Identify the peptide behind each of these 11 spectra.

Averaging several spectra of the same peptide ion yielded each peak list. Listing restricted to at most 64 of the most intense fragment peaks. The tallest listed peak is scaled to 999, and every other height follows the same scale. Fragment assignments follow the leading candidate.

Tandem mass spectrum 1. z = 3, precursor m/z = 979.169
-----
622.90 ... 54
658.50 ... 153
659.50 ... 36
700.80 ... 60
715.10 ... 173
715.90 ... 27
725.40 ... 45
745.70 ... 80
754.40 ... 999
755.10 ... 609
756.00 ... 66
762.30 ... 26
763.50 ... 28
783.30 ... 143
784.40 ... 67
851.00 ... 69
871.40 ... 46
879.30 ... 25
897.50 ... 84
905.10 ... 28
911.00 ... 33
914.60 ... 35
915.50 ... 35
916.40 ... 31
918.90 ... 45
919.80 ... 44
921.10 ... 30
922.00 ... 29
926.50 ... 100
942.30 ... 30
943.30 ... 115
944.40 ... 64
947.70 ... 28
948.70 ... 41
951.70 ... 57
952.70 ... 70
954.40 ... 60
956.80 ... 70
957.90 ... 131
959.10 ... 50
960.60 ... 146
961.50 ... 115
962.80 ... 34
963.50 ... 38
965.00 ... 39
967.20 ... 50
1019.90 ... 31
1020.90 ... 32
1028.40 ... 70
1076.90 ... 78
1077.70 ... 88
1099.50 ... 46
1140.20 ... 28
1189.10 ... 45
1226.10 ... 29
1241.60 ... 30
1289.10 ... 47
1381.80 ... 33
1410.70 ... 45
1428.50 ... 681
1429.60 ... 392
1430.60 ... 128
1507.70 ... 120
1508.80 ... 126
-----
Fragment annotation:
- 658.50: b11++
- 715.10: b12++
- 754.40: y14++
- 783.30: y7
- 784.40: y7 isotope
- 897.50: y8
- 918.90: b16++
- 954.40: b17++
- 1019.90: b18++
- 1028.40: y9
- 1076.90: b19++
- 1099.50: y10
- 1289.10: b23++
- 1410.70: y13
- 1428.50: b12
- 1429.60: b12 isotope
- 1507.70: y14
- 1508.80: y14 isotope
Peptide: C[Pyro-carbamidomethyl]ITELEQHLHAIPPTLAMNPQAQALR (fairly confident, 90%)
Mods: cyclised carbamidomethylation on C1
Intensity explained: 53%
Cleavages seen: 8 of 25

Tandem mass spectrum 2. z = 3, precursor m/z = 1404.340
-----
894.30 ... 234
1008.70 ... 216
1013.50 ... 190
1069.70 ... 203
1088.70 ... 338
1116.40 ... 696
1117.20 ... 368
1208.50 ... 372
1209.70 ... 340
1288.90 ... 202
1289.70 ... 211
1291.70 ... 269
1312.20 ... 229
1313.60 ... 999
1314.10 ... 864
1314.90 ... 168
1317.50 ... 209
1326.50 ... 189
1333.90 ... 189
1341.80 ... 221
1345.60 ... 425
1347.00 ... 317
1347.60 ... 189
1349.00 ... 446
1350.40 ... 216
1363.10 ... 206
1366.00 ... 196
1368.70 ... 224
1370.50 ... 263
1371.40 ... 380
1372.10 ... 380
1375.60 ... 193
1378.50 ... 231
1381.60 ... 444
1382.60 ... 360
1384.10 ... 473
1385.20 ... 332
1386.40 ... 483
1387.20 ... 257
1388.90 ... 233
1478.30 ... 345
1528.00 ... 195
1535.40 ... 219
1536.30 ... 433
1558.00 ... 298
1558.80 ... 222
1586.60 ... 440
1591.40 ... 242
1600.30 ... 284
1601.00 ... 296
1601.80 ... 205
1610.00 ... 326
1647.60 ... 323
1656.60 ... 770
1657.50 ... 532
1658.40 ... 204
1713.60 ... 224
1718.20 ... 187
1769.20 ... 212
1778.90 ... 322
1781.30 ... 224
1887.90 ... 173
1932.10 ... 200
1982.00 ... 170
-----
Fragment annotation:
- 1013.50: b8
- 1088.70: y10
- 1116.40: y21++
- 1208.50: y23++
- 1288.90: y12
- 1313.60: y25++
- 1345.60: y13
- 1349.00: y26++
- 1386.40: b11
- 1535.40: y29++
- 1558.00: y15
- 1558.80: y15 isotope
- 1586.60: b13
- 1600.30: y30++
- 1656.60: y31++
- 1778.90: y33++
Peptide: DYC[Carbamidomethyl]GC[Carbamidomethyl]MIIEDEEAPIAITLDDTKPDGSLPAIMGFILAR (fairly confident, 90%)
Mods: carbamidomethylation on C3 and carbamidomethylation on C5
Intensity explained: 34%
Cleavages seen: 13 of 37

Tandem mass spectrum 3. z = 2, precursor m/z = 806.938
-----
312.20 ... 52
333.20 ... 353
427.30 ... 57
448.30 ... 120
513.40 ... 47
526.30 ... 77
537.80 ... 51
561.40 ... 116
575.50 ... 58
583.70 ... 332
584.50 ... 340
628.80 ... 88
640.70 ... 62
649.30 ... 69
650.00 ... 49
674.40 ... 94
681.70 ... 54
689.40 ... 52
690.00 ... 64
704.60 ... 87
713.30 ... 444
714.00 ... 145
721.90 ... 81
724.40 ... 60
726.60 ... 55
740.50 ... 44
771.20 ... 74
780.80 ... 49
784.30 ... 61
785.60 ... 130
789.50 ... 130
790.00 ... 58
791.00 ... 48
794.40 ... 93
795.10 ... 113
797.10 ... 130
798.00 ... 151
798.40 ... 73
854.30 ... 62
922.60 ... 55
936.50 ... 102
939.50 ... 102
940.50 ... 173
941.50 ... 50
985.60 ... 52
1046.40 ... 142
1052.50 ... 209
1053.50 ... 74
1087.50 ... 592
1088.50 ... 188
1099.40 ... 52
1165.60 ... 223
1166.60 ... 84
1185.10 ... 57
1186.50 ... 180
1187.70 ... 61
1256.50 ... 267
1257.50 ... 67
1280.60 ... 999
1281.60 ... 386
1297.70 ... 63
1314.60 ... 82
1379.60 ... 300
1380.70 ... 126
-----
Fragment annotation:
- 333.20: y3
- 427.30: b4
- 448.30: y4
- 526.30: b5
- 561.40: y5
- 583.70: b10++
- 674.40: y6
- 721.90: y12++
- 784.30: b7-H2O
- 794.40: y7-NH3
- 798.00: p-H2O++
- 939.50: b8
- 940.50: y8
- 941.50: y8 isotope
- 1052.50: b9
- 1053.50: b9 isotope
- 1087.50: y9
- 1088.50: y9 isotope
- 1165.60: b10
- 1166.60: b10 isotope
- 1186.50: y10
- 1187.70: y10 isotope
- 1280.60: b11
- 1281.60: b11 isotope
- 1297.70: y11-NH3
- 1314.60: y11
- 1379.60: b12
- 1380.70: b12 isotope
Peptide: AVQQVFEHILDVSK (confident, 99%)
Mods: none
Intensity explained: 61%
Cleavages seen: 10 of 13

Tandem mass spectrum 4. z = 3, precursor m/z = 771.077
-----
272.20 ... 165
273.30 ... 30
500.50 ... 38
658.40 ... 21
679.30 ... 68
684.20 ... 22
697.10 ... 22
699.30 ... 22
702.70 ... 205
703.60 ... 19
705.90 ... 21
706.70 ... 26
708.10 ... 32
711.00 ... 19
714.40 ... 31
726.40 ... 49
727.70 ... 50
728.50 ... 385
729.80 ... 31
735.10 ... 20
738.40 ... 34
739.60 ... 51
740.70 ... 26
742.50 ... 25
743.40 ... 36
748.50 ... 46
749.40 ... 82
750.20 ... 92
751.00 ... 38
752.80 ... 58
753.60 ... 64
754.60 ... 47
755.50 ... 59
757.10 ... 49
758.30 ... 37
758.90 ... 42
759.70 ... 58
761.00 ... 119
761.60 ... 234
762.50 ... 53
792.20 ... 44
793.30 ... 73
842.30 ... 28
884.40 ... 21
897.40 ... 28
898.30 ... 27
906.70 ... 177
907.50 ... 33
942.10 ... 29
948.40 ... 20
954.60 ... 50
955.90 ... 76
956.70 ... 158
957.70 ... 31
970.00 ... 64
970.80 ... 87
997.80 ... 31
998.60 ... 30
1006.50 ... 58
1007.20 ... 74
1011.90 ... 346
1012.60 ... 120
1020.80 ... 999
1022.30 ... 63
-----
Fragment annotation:
- 272.20: y2
- 726.40: b6
- 728.50: y6
- 906.70: b16++
- 954.60: y8
- 970.00: y17++
- 1011.90: b18-H2O++ or b18-NH3++
- 1020.80: b18++
Peptide: ESRPQQPPPALRPEVEVEPR (fairly confident, 90%)
Mods: none
Intensity explained: 43%
Cleavages seen: 6 of 19

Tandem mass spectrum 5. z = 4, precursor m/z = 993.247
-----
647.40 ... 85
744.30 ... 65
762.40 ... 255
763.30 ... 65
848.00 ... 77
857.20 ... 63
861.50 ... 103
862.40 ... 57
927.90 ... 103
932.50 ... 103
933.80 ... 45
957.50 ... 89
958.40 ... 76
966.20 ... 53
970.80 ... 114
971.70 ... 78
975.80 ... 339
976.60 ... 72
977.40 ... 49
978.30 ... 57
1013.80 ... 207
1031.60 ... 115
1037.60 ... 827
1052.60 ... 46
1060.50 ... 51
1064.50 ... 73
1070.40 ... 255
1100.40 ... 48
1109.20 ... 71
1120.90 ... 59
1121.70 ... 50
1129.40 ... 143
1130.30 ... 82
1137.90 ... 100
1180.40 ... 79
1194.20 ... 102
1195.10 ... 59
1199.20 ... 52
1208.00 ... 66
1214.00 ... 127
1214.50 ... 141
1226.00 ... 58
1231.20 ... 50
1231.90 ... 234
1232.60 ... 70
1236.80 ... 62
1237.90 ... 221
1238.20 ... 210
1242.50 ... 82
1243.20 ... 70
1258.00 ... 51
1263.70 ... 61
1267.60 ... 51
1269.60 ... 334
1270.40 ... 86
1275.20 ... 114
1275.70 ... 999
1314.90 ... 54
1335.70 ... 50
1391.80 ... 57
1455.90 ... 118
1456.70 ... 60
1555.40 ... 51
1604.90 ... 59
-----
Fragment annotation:
- 647.40: y6
- 762.40: y7
- 763.30: y7 isotope
- 861.50: y8
- 862.40: y8 isotope
- 932.50: y9
- 1013.80: b25+++
- 1037.60: b26+++
- 1052.60: b18++
- 1060.50: y10
- 1070.40: b27+++
- 1109.20: b19++
- 1129.40: y19++
- 1137.90: b29+++
- 1214.00: b31+++
- 1236.80: y21++
- 1237.90: b32+++
- 1269.60: a11 or b33-H2O+++
- 1275.70: b33+++
- 1391.80: b23++
- 1455.90: b24++
- 1555.40: b26++
- 1604.90: b27++
Peptide: GLSSYLHTFQYSNTIYLDLWEHLQQAVDSQTAIK (confident, 99%)
Mods: none
Intensity explained: 56%
Cleavages seen: 14 of 33

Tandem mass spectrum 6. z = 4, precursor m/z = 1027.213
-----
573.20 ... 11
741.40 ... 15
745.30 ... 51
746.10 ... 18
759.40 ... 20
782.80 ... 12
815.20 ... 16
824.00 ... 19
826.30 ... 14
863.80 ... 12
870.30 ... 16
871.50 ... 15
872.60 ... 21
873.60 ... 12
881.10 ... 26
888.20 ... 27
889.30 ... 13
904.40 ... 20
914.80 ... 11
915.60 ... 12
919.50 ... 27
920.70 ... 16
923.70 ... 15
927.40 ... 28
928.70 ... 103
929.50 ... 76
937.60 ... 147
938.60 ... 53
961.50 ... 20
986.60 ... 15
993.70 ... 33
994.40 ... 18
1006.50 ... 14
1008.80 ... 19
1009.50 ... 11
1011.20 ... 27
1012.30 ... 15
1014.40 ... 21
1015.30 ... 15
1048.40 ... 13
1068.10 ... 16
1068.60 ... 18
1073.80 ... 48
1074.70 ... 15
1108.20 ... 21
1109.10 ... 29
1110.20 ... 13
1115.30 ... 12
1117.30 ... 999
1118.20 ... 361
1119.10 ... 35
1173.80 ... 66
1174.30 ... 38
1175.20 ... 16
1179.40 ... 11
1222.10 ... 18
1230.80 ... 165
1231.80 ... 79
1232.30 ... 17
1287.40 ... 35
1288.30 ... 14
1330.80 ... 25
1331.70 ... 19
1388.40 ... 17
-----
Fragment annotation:
- 745.30: y20+++
- 759.40: b7
- 881.10: b16++
- 888.20: b8
- 889.30: b8 isotope
- 919.50: y8
- 928.70: b17-H2O++
- 937.60: b17++
- 1011.20: y18++
- 1108.20: y20-H2O++
- 1117.30: y20++
- 1173.80: y21++
- 1230.80: y22++
- 1287.40: y23++
- 1330.80: y24++
Peptide: EKDAESVEC[Carbamidomethyl]PDADSLNIPDVDEEGFSIKPEANQNDTK (fairly confident, 90%)
Mods: carbamidomethylation on C9
Intensity explained: 56%
Cleavages seen: 9 of 36

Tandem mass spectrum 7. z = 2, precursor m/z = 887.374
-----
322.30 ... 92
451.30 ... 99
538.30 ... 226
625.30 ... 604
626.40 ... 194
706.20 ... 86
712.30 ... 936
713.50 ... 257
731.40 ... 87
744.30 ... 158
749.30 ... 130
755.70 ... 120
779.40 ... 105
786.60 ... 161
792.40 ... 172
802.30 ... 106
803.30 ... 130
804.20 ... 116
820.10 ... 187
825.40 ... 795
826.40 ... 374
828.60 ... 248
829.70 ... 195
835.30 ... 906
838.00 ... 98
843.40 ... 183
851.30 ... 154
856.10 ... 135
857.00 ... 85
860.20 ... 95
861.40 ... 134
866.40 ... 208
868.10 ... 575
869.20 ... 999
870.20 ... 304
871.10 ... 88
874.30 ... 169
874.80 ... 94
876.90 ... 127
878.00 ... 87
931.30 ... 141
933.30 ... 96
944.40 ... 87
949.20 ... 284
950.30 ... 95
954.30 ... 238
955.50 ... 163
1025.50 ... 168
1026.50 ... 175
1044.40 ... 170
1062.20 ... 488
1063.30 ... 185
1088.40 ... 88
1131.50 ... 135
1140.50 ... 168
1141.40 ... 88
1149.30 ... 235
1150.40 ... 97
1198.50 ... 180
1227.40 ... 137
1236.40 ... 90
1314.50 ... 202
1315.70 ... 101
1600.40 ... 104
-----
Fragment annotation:
- 322.30: y2
- 451.30: y3
- 538.30: y4
- 625.30: y5
- 626.40: y5 isotope
- 712.30: y6
- 749.30: b7
- 802.30: b8-H2O
- 803.30: b8-NH3
- 820.10: b8
- 825.40: y7
- 826.40: y7 isotope
- 931.30: b9-H2O
- 949.20: b9
- 950.30: b9 isotope
- 954.30: y8
- 1025.50: y9
- 1044.40: b10-H2O
- 1062.20: b10
- 1063.30: b10 isotope
- 1140.50: y10
- 1141.40: y10 isotope
- 1149.30: b11
- 1150.40: b11 isotope
- 1227.40: y11
- 1236.40: b12
- 1314.50: y12
- 1315.70: y12 isotope
Peptide: DSQESSDAELSSSEFR (confident, 99%)
Mods: none
Intensity explained: 49%
Cleavages seen: 11 of 15

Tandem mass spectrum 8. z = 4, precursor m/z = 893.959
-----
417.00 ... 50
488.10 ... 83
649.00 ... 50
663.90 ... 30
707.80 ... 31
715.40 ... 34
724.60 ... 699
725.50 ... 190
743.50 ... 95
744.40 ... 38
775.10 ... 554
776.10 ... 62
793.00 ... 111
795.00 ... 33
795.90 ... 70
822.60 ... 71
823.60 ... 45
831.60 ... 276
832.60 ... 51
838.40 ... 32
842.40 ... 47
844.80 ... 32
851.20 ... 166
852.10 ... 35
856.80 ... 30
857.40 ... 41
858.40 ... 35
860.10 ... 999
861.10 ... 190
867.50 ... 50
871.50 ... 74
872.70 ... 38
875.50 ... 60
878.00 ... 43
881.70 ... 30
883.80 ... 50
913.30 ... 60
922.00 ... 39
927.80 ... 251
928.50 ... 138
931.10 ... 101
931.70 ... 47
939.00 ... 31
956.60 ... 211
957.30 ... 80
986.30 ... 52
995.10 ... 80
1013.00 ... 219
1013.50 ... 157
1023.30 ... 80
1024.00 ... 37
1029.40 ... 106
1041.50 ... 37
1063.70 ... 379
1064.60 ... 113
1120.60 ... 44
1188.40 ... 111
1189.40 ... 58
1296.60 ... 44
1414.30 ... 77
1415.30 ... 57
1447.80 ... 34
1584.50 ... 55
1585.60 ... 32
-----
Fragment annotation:
- 417.00: b3
- 488.10: b4
- 707.80: b13++
- 724.60: y13++
- 743.50: b14++
- 775.10: y14++
- 793.00: b15++
- 831.60: y15++
- 856.80: b16++
- 860.10: y16++
- 913.30: b9
- 927.80: b18++
- 931.10: y18++
- 956.60: b19++
- 995.10: y19++
- 1013.00: b20++
- 1023.30: y9 or b10-H2O
- 1029.40: y30+++
- 1041.50: b10
- 1063.70: b21++
- 1120.60: y10
- 1188.40: b11
- 1189.40: b11 isotope
- 1447.80: y13
- 1584.50: b15
- 1585.60: b15 isotope
Peptide: C[Pyro-carbamidomethyl]C[Carbamidomethyl]LAPASAVKFPEAVQAAGLTPETPAEILALEHK (fairly confident, 90%)
Mods: cyclised carbamidomethylation on C1 and carbamidomethylation on C2
Intensity explained: 66%
Cleavages seen: 14 of 33

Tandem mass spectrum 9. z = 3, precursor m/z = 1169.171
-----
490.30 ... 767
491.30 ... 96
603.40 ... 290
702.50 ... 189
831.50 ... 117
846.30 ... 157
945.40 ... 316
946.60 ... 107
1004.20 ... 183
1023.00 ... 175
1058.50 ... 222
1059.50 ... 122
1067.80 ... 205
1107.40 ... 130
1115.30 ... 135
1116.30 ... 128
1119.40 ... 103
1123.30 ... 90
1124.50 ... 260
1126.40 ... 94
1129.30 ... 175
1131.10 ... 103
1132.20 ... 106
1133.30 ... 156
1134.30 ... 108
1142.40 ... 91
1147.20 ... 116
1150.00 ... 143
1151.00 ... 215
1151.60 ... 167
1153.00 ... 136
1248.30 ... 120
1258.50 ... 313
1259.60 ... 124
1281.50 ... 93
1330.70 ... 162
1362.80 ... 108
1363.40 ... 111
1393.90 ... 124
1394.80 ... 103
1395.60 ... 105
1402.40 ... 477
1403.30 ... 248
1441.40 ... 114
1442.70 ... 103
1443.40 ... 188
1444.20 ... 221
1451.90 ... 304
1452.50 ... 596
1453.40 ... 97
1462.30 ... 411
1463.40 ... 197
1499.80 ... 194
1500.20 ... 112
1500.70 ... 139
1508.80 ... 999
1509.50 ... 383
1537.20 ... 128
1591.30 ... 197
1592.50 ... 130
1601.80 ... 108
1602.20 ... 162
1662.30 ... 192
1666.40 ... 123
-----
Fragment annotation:
- 490.30: y4
- 491.30: y4 isotope
- 603.40: y5
- 702.50: y6
- 831.50: y7 or b15++
- 846.30: b7
- 945.40: y8
- 946.60: y8 isotope
- 1004.20: b9
- 1058.50: y9
- 1059.50: y9 isotope
- 1067.80: b19++
- 1119.40: b10
- 1124.50: b20++
- 1151.00: b21-H2O++
- 1248.30: b11
- 1258.50: y11
- 1259.60: y11 isotope
- 1330.70: y24++
- 1363.40: b12
- 1402.40: b25++
- 1452.50: b26++
- 1462.30: b13
- 1463.40: b13 isotope
- 1499.80: b27-H2O++
- 1508.80: b27++
- 1537.20: b28++
- 1591.30: b14
- 1592.50: b14 isotope
- 1601.80: b29++
- 1666.40: b30++
Peptide: DLDEDEEGTDEDVEADEDLLAELNEVLGEER (confident, 99%)
Mods: none
Intensity explained: 61%
Cleavages seen: 17 of 30

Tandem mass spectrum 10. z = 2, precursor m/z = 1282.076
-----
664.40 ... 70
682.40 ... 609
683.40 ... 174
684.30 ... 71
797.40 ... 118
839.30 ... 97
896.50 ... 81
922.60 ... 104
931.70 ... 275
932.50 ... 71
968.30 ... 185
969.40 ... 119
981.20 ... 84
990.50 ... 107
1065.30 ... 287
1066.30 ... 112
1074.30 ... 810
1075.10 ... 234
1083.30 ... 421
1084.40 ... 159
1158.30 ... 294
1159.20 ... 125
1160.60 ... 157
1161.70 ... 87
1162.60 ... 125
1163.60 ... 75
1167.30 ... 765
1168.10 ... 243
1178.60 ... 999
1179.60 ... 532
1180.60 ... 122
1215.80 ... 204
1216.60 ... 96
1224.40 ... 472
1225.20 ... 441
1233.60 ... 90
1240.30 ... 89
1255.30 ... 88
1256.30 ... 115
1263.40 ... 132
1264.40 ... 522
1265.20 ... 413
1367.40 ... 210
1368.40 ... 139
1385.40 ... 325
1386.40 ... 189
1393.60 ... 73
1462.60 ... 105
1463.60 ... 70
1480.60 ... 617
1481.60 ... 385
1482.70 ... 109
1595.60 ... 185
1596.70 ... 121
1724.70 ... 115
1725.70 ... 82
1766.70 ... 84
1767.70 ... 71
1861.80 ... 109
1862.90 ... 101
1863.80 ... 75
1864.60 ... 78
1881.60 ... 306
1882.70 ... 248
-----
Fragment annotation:
- 664.40: y6-H2O
- 682.40: y6
- 683.40: y6 isotope
- 797.40: y7
- 839.30: b7
- 896.50: y8
- 968.30: b8
- 969.40: b8 isotope
- 981.20: y18++
- 1065.30: b9-H2O
- 1066.30: b9-H2O isotope
- 1074.30: y19++
- 1083.30: b9
- 1084.40: b9 isotope
- 1160.60: y11-H2O
- 1161.70: y11-H2O isotope
- 1167.30: y21++
- 1178.60: y11
- 1179.60: y11 isotope
- 1224.40: y22++
- 1367.40: b12-H2O
- 1385.40: b12
- 1386.40: b12 isotope
- 1393.60: y13
- 1462.60: y14-H2O
- 1480.60: y14
- 1481.60: y14 isotope
- 1595.60: y15
- 1596.70: y15 isotope
- 1724.70: y16
- 1725.70: y16 isotope
- 1766.70: b16
- 1767.70: b16 isotope
- 1861.80: y17
- 1862.90: y17 isotope
- 1881.60: b17
- 1882.70: b17 isotope
Peptide: DDADWVHEDSSQPGQVDHTLVGR (confident, 99%)
Mods: none
Intensity explained: 68%
Cleavages seen: 13 of 22

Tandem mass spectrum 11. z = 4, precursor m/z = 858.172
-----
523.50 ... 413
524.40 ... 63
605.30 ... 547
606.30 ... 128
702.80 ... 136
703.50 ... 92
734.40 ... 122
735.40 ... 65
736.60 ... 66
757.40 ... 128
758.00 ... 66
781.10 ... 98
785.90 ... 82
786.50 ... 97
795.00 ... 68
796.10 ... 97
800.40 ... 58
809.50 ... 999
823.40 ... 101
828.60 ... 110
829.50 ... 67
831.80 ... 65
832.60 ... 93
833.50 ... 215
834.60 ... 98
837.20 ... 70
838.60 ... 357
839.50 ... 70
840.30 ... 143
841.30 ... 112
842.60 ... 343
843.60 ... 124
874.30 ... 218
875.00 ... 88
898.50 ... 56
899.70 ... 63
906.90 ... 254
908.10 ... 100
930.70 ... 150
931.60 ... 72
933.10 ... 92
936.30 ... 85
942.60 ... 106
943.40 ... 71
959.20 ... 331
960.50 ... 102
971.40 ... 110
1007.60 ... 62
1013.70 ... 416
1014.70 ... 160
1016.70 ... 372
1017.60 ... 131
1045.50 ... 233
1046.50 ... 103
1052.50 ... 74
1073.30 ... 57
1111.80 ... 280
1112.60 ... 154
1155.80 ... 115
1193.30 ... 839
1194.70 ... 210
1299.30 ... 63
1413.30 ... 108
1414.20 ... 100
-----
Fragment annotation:
- 523.50: y9++
- 605.30: y5
- 606.30: y5 isotope
- 734.40: y6
- 735.40: y6 isotope
- 757.40: b13++
- 781.10: y13++
- 785.90: b14++
- 809.50: y14++
- 823.40: b7
- 833.50: y7
- 834.60: y7 isotope
- 842.60: b15++
- 874.30: y15++
- 906.90: b16++
- 930.70: y16++
- 936.30: b8
- 942.60: b25+++
- 959.20: y17++
- 1013.70: b18++
- 1016.70: y18++
- 1045.50: y9
- 1046.50: y9 isotope
- 1073.30: y19++
- 1111.80: b20++
- 1193.30: b21++
- 1299.30: b23++
- 1413.30: b25++
Peptide: GKEMVDYIADYLDGIEGRPVYPDVEPGYLR (confident, 99%)
Mods: none
Intensity explained: 65%
Cleavages seen: 15 of 29

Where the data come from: The material is from Rattus norvegicus. The peptide ions were fragmented by CID. MS2 resolution: low (0.5 m/z tolerance).